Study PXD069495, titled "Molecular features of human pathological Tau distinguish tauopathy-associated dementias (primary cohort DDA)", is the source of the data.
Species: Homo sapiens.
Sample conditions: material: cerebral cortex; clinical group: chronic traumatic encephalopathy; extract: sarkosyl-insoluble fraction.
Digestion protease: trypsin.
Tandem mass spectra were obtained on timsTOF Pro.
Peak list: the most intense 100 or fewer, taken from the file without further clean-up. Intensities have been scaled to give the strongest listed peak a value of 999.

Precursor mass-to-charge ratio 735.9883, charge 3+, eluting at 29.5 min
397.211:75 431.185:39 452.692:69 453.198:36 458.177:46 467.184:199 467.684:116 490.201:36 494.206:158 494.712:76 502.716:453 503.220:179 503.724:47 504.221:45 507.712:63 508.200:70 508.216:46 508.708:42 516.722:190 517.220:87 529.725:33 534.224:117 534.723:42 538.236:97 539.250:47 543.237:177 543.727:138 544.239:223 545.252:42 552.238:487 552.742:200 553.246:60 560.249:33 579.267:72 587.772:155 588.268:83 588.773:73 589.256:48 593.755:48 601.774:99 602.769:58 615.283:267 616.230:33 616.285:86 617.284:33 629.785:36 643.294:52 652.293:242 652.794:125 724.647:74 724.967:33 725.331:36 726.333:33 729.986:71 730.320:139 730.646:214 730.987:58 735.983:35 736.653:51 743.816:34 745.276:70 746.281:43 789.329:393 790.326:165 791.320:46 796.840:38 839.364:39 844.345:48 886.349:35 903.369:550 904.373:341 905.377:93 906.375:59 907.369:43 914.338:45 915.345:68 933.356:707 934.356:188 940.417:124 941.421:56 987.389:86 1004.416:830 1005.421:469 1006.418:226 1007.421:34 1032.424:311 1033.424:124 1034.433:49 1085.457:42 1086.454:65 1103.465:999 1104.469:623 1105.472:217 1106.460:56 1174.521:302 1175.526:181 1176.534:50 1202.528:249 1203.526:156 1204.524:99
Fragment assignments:
1103.465 → b10
1004.416 → y8
933.356 → b8
1104.469 → b10+i
903.369 → y7
552.238 → b10²⁺
1005.421 → y8+i
502.716 → y8²⁺
789.329 → y6
904.373 → y7+i
1032.424 → b9
1174.521 → y10
615.283 → y5
1202.528 → b11
652.293 → b12²⁺
1006.418 → y8+2i
544.239 → y4
1105.472 → b10+2i
552.742 → b10²⁺+i
467.184 → b8²⁺
516.722 → b9²⁺
934.356 → b8+i
1175.526 → y10+i
503.220 → y8²⁺+i
543.237 → b10-H2O²⁺
790.326 → y6+i
494.206 → y8-NH3²⁺
1203.526 → b11+i
587.772 → y10²⁺
730.320 → parent-NH3³⁺
543.727 → b10-NH3²⁺
652.794 → b12²⁺+i
1033.424 → b9+i
940.417 → y8-CH4SO
467.684 → b8²⁺+i
601.774 → b11²⁺
1204.524 → b11+2i
905.377 → y7+2i
517.220 → b9²⁺+i
616.285 → y5+i
987.389 → y8-NH3
588.268 → y10²⁺+i
494.712 → y8-NH3²⁺+i
397.211 → y3
588.773 → y10²⁺+2i
729.986 → parent-H2O³⁺
508.200 → b9-NH3²⁺
915.345 → b8-H2O
1086.454 → b10-NH3
507.712 → b9-H2O²⁺
553.246 → b10²⁺+2i
906.375 → y7+3i
941.421 → y8-CH4SO+i
643.294 → b12-H2O²⁺
1176.534 → y10+2i
1034.433 → b9+2i
589.256 → b5
503.724 → y8²⁺+2i
508.216 → b9-H2O²⁺+i
458.177 → b8-H2O²⁺
504.221 → y8²⁺+3i
1085.457 → b10-H2O
725.331 → y6-CH4SO
735.983 → parent³⁺
886.349 → y7-NH3
1007.421 → y8+3i
726.333 → y6-CH4SO+i
617.284 → y5+2i
Best candidate: STEDRDNDVAVTNC(+71.04)AM(+15.99)SYK (prob. 99%)
Modified residues: propionamide on C14 and oxidation on M16 | Formula: C87H140N26O37S2 | Calculated monoisotopic mass: 2204.9314 Da | Share of listed intensity explained: 88% | From protein: Tenascin-R (TNR, Q92752) | Measured neutral mass: 2204.943 Da | Specificity: one end was not made by the enzyme | Order not fixed by the main ion series: S1-R5, D6-D8, S17-K19